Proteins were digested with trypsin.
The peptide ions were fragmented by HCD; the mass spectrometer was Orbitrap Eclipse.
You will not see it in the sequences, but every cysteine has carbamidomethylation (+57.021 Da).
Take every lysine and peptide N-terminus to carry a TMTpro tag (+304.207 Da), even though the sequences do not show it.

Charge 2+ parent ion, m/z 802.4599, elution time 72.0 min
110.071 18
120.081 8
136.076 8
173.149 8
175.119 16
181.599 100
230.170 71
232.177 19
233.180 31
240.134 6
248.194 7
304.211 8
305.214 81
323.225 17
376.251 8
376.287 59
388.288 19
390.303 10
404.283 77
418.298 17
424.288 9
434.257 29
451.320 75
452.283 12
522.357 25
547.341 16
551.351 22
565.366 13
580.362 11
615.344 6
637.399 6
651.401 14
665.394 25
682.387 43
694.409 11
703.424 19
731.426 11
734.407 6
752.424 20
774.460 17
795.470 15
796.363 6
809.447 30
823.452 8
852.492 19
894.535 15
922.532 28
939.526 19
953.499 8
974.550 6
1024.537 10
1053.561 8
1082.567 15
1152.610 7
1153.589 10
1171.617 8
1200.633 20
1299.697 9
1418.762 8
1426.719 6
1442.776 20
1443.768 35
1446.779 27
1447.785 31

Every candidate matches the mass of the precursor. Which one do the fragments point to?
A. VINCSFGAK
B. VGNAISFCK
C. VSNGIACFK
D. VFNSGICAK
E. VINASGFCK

Which one? D, VFNSGICAK. Matched fragment ions of the b and y series: 6 for A, 4 for B, 4 for C, 16 for D and 4 for E.

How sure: very high
Annotated peaks:
* 451.32 = y1
* 522.36 = y2
* 682.39 = y3
* 795.47 = y4
* 852.49 = y5
* 939.53 = y6
* 1053.56 = y7
* 1200.63 = y8
* 404.28 = b1
* 551.35 = b2
* 665.39 = b3
* 752.42 = b4
* 809.45 = b5
* 922.53 = b6
* 1082.57 = b7
* 1153.59 = b8
* 376.29 = a1
* 637.40 = a3
* 894.54 = a6
* 120.08 = Imm-F
* 305.21 = intact tag